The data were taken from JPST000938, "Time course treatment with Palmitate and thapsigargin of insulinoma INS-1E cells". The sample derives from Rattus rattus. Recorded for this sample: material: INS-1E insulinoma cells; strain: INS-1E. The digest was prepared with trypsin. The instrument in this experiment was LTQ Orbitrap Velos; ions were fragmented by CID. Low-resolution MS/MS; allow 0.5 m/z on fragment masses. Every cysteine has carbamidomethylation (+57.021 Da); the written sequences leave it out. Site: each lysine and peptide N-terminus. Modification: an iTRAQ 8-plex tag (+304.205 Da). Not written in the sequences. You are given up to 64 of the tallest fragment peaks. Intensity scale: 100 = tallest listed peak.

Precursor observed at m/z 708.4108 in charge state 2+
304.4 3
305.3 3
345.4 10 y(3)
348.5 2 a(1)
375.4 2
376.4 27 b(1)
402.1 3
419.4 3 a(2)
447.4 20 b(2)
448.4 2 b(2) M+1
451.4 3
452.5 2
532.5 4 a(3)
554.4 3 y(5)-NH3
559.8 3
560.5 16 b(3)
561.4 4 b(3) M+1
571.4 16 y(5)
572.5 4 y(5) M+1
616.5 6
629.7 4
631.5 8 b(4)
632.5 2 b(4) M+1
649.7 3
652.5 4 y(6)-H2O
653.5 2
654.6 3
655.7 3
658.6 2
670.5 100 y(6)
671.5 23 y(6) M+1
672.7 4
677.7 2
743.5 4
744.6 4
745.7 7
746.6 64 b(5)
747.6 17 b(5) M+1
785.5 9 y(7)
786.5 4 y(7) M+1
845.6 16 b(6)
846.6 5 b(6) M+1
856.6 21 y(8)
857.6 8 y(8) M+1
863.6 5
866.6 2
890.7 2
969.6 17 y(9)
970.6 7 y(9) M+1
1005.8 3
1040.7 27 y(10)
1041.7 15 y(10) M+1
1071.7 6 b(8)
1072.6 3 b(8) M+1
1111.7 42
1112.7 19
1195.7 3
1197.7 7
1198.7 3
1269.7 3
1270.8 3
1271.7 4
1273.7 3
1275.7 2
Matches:
- AALADVPELGR 99%
PTMs: only the fixed ones; Chemical formula: C55[13C]7H106N17[15N]O19; Theoretical neutral mass: 1414.8087 Da; Bonds covered: 7 of 10; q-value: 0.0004; Neutral mass: 1414.807 Da; Order taken from the database: P7-E8, L9-R11